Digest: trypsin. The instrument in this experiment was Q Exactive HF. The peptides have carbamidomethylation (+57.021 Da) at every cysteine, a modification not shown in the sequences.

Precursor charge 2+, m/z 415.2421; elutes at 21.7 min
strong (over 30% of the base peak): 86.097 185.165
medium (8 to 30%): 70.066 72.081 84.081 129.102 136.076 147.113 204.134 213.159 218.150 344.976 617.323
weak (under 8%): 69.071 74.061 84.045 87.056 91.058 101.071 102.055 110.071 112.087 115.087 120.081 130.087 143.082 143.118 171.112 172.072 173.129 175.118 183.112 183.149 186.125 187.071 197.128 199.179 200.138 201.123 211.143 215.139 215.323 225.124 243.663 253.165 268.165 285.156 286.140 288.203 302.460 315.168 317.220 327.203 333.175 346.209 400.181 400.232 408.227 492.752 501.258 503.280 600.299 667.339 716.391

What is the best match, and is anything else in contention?
IVNGIDAK 99%

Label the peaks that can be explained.
72.081 immonium V
84.081 immonium K-17
86.097 immonium L/I
87.056 immonium N
129.102 y1-18
130.087 y1-17
143.118 internal GI-28
147.113 y1
171.112 internal GI
172.072 internal NG
185.165 a2
187.071 internal DA
200.138 y2-18
201.123 y2-17
213.159 b2
218.150 y2
285.156 internal NGI
286.140 internal GID
315.168 y3-18
327.203 b3
333.175 y3
400.181 internal NGID
503.280 y5
600.299 y6-17
617.323 y6
716.391 y7

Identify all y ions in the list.
y1, y2, y3, y5, y6 and y7.

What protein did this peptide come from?
chymotrypsin (100677915, A0A7M7GDG8), residues 24 to 31.

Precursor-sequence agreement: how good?
The theoretical m/z is 415.2425, which gives an error of -1.0 ppm.

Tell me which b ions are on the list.
b2 and b3.